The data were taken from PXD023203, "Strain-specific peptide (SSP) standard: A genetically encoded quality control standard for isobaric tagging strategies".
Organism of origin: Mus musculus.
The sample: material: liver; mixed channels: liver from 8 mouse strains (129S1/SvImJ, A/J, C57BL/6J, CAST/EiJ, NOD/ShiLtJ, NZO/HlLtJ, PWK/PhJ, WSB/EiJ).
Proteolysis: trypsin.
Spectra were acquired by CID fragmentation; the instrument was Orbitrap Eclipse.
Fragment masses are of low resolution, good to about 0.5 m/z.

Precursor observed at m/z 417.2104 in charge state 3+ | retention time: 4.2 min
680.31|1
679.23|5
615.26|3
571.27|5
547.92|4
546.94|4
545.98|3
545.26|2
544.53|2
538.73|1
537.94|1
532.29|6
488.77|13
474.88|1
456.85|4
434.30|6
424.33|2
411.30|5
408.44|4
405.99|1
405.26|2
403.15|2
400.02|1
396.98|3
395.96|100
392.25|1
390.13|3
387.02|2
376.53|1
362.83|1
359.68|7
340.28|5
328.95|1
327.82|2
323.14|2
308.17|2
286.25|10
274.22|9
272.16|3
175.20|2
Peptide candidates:
  (tmtpro)-EHM(ox)EEVR [secure, 99%]
Molecular formula: C45[13C]7H85N13[15N]2O18S
Calculated monoisotopic mass: 1248.6093 Da
Explained intensity: 29%
Bonds covered: 4 of 6
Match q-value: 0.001
Protein: Apolipoprotein E (Apoe, P08226)
Position in protein: 244-250
Order taken from the database: V6-R7
Explained peaks: {"274.22": "y2", "286.25": "b2++", "340.28": "y5++", "359.68": "b3++", "434.30": "b1", "488.77": "b5++", "532.29": "y4", "571.27": "b2", "679.23": "y5", "680.31": "y5 iso1"}